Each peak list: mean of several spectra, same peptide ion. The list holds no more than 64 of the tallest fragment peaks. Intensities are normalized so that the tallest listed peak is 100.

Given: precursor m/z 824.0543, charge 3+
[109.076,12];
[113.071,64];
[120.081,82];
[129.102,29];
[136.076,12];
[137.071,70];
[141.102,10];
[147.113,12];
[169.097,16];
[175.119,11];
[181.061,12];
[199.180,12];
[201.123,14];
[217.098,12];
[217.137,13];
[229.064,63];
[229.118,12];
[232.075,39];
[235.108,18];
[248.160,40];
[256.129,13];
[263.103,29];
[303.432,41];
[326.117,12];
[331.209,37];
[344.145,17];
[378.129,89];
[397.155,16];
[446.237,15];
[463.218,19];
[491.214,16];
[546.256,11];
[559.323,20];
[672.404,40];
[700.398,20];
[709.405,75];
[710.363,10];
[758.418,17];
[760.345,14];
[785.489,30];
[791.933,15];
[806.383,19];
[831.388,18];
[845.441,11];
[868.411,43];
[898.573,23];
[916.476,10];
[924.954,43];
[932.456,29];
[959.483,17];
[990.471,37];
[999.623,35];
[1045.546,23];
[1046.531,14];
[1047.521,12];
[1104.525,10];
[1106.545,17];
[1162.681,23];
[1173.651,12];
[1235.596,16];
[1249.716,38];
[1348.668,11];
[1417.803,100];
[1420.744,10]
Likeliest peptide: FDDLMLSNDALEFKASYFDTK [0.99]
Modifications: none
Calculated monoisotopic mass: 2469.1410 Da
Share of listed intensity explained: 35%
Stretches of unproven order: F1-D2, S7-D9, L11-E12, S16-D19
Fragment matches:
147.11 y1 +K
248.16 y2 +T
760.35 y6
831.39 y7 +A
959.48 y8 +K
1106.55 y9 +F
1348.67 y11 +LE
710.36 y12(2+) +A
868.41 y15(2+) +SND
924.95 y16(2+) +L
990.47 y17(2+) +M
1104.53 y19(2+) +DL
263.10 b2 +FD
378.13 b3 +D
491.21 b4 +L
129.10 y1-H2O
235.11 a2
463.22 a4
344.15 int DDL
120.08 imm. F
136.08 imm. Y

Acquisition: The sample originates from Escherichia coli. MS/MS fragmentation: HCD.